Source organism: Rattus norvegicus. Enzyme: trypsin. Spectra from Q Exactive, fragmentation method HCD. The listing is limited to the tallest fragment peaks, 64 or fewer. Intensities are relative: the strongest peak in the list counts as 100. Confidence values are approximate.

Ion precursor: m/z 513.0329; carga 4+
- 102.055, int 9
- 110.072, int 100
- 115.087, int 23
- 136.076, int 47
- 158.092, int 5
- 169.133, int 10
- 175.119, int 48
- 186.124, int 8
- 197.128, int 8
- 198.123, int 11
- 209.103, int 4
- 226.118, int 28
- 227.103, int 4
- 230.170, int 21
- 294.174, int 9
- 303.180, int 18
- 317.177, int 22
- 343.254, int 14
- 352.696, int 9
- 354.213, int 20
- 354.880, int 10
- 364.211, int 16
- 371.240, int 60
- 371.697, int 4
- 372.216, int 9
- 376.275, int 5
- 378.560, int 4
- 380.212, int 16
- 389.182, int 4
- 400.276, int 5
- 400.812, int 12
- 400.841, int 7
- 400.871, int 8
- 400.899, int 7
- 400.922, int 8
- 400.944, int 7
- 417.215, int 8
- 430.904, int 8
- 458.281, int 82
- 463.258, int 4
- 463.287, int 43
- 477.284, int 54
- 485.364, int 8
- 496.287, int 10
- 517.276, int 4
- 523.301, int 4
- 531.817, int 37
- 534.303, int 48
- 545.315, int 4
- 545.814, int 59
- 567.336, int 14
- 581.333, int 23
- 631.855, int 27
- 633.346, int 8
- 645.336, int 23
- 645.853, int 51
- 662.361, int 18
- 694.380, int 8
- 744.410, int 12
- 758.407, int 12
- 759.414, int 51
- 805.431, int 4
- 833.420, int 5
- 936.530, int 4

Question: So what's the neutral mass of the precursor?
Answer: Neutral mass: 2048.102 Da; formula: (m/z − 1.00728) × 4.

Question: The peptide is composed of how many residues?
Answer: 15 residues in total.

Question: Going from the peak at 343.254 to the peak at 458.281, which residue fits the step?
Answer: The peaks are 115.027 apart, matching aspartate (D) with residue mass 115.027.

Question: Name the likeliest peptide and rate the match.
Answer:
1. (tmt)-LDERPIHAEPQYPVR	confident

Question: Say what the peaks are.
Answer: 175.119 (y1), 371.240 (y3), 186.124 (y3++), 534.303 (y4), 662.361 (y5), 759.414 (y6), 380.212 (y6++), 343.254 (b1), 458.281 (b2), 372.216 (b4++), 477.284 (b6++), 545.814 (b7++), 364.211 (b7+++), 581.333 (b8++), 645.853 (b9++), 430.904 (b9+++), 694.380 (b10++), 463.258 (b10+++), 758.407 (b11++), 158.092 (y1-NH3), 354.213 (y3-NH3), 517.276 (y4-NH3), 645.336 (y5-NH3), 371.697 (y6-NH3++), 936.530 (b6-NH3), 169.133 (internal-PV-CO), 197.128 (internal-PV), 198.123 (internal-PQ-CO), 209.103 (internal-HA), 226.118 (internal-PQ), 227.103 (internal-EP), 389.182 (internal-PQY), 496.287 (internal-ERPI), 102.055 (imm. E), 110.072 (imm. H), 136.076 (imm. Y), 230.170 (intact tag)